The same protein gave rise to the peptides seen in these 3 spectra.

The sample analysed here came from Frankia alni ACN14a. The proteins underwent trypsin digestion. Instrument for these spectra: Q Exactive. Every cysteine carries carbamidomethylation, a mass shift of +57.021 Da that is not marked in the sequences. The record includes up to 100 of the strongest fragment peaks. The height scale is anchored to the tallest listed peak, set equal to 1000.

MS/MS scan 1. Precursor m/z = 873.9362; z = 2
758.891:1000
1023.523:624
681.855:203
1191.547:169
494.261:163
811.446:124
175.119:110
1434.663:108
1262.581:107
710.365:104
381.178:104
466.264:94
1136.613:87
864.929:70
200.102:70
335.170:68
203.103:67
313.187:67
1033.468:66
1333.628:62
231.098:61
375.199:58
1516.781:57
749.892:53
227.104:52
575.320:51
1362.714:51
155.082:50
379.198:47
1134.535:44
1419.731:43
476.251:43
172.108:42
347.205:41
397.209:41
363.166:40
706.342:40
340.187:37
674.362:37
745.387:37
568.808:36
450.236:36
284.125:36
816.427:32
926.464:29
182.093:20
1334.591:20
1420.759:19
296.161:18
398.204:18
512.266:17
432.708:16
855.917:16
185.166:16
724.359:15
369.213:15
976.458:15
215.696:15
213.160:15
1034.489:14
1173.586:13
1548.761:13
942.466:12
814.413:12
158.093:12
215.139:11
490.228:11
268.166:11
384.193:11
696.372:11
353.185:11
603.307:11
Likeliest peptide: TEPGPELPDHVVEATR [99%]
Matched peaks: 758.89 y14++, 1023.52 y9, 681.86 y12++, 494.26 int. PGPEL, 811.45 y7, 175.12 y1, 710.37 y13++, 381.18 int. EPGP, 1136.61 y10, 864.93 p-H2O++, 203.10 a2, 231.10 b2, 1516.78 y14, 749.89 y14-H2O++, 227.10 int. EP, 575.32 y5, 1362.71 y12, 155.08 int. PG, 1419.73 y13, 476.25 y4, 347.21 y3, 397.21 int. GPEL, 706.34 b7-H2O, 340.19 int. PEL, 568.81 y10++, 284.13 int. EPG, 926.46 y8, 512.27 y9++, 724.36 b7, 814.41 y15-H2O++, 158.09 y1-NH3

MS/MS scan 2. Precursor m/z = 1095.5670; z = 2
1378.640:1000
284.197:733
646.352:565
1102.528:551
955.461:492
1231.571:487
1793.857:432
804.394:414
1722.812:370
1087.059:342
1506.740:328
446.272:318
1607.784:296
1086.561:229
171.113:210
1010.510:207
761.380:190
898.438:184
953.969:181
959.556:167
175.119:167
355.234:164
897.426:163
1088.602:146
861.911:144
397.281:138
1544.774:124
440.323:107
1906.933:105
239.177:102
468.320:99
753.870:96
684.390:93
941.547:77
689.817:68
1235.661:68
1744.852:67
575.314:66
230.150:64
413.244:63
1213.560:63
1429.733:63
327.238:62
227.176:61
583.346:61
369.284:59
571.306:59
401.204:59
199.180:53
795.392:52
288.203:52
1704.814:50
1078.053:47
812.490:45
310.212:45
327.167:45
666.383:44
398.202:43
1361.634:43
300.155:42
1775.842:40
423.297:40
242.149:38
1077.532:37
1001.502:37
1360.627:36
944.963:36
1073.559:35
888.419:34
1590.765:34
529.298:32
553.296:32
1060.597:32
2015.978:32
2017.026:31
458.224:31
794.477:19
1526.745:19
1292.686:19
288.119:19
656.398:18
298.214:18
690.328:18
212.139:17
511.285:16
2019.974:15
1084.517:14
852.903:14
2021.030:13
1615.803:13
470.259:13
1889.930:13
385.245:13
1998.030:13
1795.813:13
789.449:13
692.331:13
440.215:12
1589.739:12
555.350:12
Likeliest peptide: GILLADTKFEFGHDAEGTLR [99%]
Matched peaks: 1378.64 y12, 284.20 b3, 646.35 y6, 1102.53 y10, 955.46 y9, 1231.57 y11, 1793.86 y16, 804.39 y14++, 1722.81 y15, 1087.06 p-NH3++, 1506.74 y13, 446.27 y4, 1607.78 y14, 1086.56 p-H2O++, 171.11 b2, 1010.51 y18++, 761.38 y7, 898.44 y8, 953.97 y17++, 959.56 b9, 175.12 y1, 897.43 y16++, 1088.60 b10, 861.91 y15++, 397.28 b4, 1544.77 b14, 440.32 a5, 1906.93 y17, 468.32 b5, 753.87 y13++, 684.39 b7, 941.55 b9-H2O, 689.82 y12++, 1235.66 b11, 1744.85 b16, 575.31 y5, 230.15 int. TK, 1213.56 y11-H2O, 227.18 int. IL, 583.35 b6, 369.28 a4, 401.20 int. LADT, 199.18 int. IL-CO, 795.39 y14-H2O++, 288.20 y2, 812.49 b8, 666.38 b7-H2O, 1361.63 y12-H2O iso1, 300.16 int. LAD, 1775.84 y16-H2O, 1001.50 y18-H2O++, 1360.63 y12-H2O, 944.96 y17-H2O++, 888.42 y16-H2O++, 1590.77 y14-NH3, 1060.60 a10, 794.48 b8-H2O, 1292.69 b12, 288.12 int. ADT, 656.40 a7, 298.21 int. LLA, 212.14 int. TK-H2O, 1084.52 y10-H2O, 852.90 y15-H2O++, 1615.80 b15, 555.35 a6

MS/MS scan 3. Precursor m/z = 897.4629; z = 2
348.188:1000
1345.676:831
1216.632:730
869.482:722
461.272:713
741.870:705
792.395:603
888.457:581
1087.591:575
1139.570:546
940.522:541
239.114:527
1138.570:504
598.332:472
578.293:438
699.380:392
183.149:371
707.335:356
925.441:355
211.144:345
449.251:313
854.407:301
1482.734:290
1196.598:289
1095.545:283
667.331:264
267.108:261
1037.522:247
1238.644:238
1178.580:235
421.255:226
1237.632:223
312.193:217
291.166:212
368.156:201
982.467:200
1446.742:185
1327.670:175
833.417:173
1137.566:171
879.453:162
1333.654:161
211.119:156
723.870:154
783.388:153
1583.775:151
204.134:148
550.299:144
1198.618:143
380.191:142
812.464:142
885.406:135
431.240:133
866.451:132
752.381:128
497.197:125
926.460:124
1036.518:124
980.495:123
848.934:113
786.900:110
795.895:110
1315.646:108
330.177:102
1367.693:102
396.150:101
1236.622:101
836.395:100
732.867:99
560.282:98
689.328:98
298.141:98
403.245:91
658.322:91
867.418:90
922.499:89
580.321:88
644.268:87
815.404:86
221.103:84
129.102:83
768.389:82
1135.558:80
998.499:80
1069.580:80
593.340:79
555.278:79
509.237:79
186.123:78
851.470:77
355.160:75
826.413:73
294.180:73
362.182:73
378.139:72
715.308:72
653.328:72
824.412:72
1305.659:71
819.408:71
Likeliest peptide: PLTHEEFAGLTHLGSGK [99%]
Matched peaks: 348.19 y4, 1345.68 y13, 1216.63 y12, 869.48 y9, 461.27 y5, 741.87 y14++, 792.40 y15++, 888.46 p-H2O++, 1087.59 y11, 940.52 y10, 239.11 int. TH, 598.33 y6, 578.29 b5, 699.38 y7, 183.15 a2, 707.34 b6, 925.44 b8, 211.14 b2, 449.25 b4, 854.41 b7, 1482.73 y14, 1196.60 b11, 1095.55 b10, 667.33 b12++, 267.11 int. HE, 1178.58 b11-H2O, 421.26 a4, 312.19 b3, 291.17 y3, 368.16 int. THE, 982.47 b9, 1446.74 b13, 1327.67 y13-H2O, 1333.65 b12, 211.12 int. TH-CO, 723.87 b13++, 783.39 y15-H2O++, 1583.78 y15, 204.13 y2, 550.30 a5, 1198.62 y12-H2O, 812.46 y8, 431.24 b4-H2O, 752.38 b14++, 497.20 int. THEE, 848.93 y16++, 786.90 b15-H2O++, 795.90 b15++, 1315.65 b12-H2O, 330.18 y4-H2O, 396.15 int. HEE, 836.40 b7-H2O, 732.87 y14-H2O++, 560.28 b5-H2O, 689.33 b6-H2O, 658.32 b12-H2O++, 580.32 y6-H2O, 815.40 b16-H2O++, 221.10 int. TH-H2O, 129.10 y1-H2O, 1069.58 y11-H2O, 186.12 y2-H2O, 851.47 y9-H2O, 826.41 a7, 294.18 b3-H2O, 378.14 int. HEE-H2O, 824.41 b16++, 1305.66 a12

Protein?
Phosphoribosylaminoimidazole-succinocarboxamide synthase (purC, Q0RB96).

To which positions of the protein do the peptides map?
PLTHEEFAGLTHLGSGK (2-18), GILLADTKFEFGHDAEGTLR (202-221), TEPGPELPDHVVEATR (266-281).

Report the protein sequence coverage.
Sequence coverage: 53/303 residues, 17%.